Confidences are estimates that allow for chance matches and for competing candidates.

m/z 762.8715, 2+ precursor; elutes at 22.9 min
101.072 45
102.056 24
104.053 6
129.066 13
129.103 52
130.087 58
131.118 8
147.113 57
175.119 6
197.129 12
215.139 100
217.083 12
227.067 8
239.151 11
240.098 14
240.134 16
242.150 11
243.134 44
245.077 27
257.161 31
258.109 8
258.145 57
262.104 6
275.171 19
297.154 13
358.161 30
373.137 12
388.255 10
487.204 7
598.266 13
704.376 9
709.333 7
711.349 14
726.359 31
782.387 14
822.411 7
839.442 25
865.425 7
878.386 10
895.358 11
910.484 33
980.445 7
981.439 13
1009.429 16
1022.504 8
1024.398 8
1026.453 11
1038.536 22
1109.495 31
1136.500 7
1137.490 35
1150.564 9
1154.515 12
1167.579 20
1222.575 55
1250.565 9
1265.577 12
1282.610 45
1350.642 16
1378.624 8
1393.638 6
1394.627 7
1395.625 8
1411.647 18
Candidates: none found

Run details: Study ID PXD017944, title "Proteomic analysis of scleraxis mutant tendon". Derived from Mus musculus. Sample details: material: plantaris tendon; genotype: scleraxis mutant; treatment: mechanical overload; time: 14 days overload; extract: 4 M guanidine-HCl soluble fraction. For digestion, trypsin was used. Analysis was carried out on Q Exactive.